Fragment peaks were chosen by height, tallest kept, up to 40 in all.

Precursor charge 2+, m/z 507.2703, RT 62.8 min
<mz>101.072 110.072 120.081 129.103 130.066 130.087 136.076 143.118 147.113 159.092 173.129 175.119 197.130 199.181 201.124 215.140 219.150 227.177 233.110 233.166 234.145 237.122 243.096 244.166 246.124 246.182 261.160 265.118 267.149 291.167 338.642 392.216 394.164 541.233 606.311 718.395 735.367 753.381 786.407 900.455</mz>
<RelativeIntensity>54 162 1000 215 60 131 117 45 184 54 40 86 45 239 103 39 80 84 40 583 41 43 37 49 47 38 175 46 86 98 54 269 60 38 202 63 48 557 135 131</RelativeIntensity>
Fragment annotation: 120.081 [F immonium] | 233.166 [a2] | 753.381 [y7] | 392.216 [y4] | 129.103 [y1-H2O] | 606.311 [y6] | 147.113 [y1] | 261.160 [b2] | 900.455 [y8] | 130.087 [y1-NH3] | 291.167 [y3] | 735.367 [y7-H2O] | 234.145 [y2]
Peptide matches:
1. LFFVDTGSK (confident, 99%)
Elemental formula: C48H72N10O14
Error: +3.1 ppm
Intensity explained: 65%
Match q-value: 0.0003
Precursor neutral mass: 1012.526 Da
Stretches of unproven order: V4-D5

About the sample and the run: Origin (species): Homo sapiens. Sample details: strain: U-2 OS; material: cells. The enzyme used for digestion was trypsin. Instrument = Q Exactive HF; fragmentation = HCD.